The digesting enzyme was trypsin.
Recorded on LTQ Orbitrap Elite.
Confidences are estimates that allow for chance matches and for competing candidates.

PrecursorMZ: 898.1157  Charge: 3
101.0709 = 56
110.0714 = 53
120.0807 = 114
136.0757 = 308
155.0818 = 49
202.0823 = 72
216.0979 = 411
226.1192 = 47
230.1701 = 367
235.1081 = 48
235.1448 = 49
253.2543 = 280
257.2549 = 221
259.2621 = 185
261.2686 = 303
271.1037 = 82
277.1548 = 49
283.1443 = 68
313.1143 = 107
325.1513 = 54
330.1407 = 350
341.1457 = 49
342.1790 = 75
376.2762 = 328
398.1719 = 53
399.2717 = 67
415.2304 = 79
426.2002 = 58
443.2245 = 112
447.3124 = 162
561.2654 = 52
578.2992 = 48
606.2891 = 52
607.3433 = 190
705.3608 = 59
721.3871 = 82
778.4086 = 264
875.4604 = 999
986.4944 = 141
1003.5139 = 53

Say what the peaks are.
imm(Q) = 101.0709 | imm(F) = 120.0807 | imm(Y) = 136.0757 | internal PG = 155.0818 | internal SN = 202.0823 | b2 = 216.0979 | internal QP = 226.1192 | whole tag = 230.1701 | internal SF = 235.1081 | internal LY = 277.1548 | b3-17 = 313.1143 | b3 = 330.1407 | internal NNL = 342.1790 | y1 = 376.2762 | internal SFY = 398.1719 | a4 = 415.2304 | b4-17 = 426.2002 | b4 = 443.2245 | y2 = 447.3124 | b5 = 606.2891 | y3 = 607.3433 | b6 = 705.3608 | y4 = 721.3871 | y5 = 778.4086 | y6 = 875.4604 | y7-17 = 986.4944 | y7 = 1003.5139

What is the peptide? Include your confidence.
  TNNLYVVSFYTSNSVQPGNC[Carbamidomethyl]AK[TMT6plex] 99%

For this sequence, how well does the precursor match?
The calculated value is m/z 898.1128, and the resulting error is +3.2 ppm.

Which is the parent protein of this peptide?
Uncharacterized protein (MGAL_10B009236, A0A8B6CCQ9), residues 84 to 105.

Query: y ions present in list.
y1, y2, y3, y4, y5, y6 and y7.